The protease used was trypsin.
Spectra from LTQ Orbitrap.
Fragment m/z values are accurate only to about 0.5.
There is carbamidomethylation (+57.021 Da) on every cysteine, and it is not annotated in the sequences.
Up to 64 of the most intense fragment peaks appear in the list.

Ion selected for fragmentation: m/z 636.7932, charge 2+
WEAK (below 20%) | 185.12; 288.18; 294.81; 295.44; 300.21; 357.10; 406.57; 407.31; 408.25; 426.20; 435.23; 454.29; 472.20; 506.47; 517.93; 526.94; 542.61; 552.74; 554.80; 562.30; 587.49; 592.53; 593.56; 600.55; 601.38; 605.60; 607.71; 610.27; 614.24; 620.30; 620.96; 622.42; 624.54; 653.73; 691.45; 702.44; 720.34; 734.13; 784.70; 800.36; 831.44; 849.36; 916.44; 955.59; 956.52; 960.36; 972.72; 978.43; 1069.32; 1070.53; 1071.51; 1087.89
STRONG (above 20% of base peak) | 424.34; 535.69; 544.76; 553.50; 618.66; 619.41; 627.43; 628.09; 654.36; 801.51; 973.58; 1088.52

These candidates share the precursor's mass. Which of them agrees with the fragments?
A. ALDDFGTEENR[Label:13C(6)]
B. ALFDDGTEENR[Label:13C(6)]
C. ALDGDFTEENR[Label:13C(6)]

Answer: C (ALDGDFTEENR[Label:13C(6)]).

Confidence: 0.99
Peaks accounted for: b2+ at 185.12, y2+ at 295.44, b3+ at 300.21, b4+ at 357.10, y3-NH3+ at 407.31, y3+ at 424.34, b5-H2O+ at 454.29, b5+ at 472.20, y9++ at 544.76, y4+ at 553.50, b6+ at 619.41, b6+ isotope at 620.30, prec-H2O++ at 628.09, y5+ at 654.36, b7-H2O+ at 702.44, b7+ at 720.34, y6+ at 801.51, b8-H2O+ at 831.44, b8+ at 849.36, y7+ at 916.44, y8-H2O+ at 955.59, b9-H2O+ at 960.36, y8+ at 973.58, b9+ at 978.43, y9-H2O+ at 1070.53, y9+ at 1088.52